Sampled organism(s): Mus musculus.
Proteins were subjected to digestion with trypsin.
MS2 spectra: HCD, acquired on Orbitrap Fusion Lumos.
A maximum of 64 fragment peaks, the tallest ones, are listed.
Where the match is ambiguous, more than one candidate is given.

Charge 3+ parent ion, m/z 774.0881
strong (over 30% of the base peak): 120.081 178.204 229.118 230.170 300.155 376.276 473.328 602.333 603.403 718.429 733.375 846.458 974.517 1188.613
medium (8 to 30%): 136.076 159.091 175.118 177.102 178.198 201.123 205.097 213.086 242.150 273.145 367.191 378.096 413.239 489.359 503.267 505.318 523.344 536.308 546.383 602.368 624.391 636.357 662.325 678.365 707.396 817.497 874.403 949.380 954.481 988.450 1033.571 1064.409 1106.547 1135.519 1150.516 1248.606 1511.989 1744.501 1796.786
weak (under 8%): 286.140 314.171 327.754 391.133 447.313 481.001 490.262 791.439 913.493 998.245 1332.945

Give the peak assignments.
  376.276 y1
  489.359 y2
  546.383 y3
  603.403 y4
  718.429 y5
  817.497 y6
  1033.571 y8
  503.267 b3
  602.333 b4
  733.375 b5
  846.458 b6
  974.517 b7
  1188.613 b9
  314.171 int(VDV)
  230.170 cleaved tag

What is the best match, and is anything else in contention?
  (+229.16)-EGSVMLQVDVDTVN(+0.98)GGLK(+229.16), probability 0.99

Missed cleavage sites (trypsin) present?
No site was missed.

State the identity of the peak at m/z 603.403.
The ion y4 accounts for m/z 603.403: the last 4 residues (GGLK), charge 1+.

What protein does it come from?
Selenium-binding protein 2 (Selenbp2, Q63836), residues 420 to 437.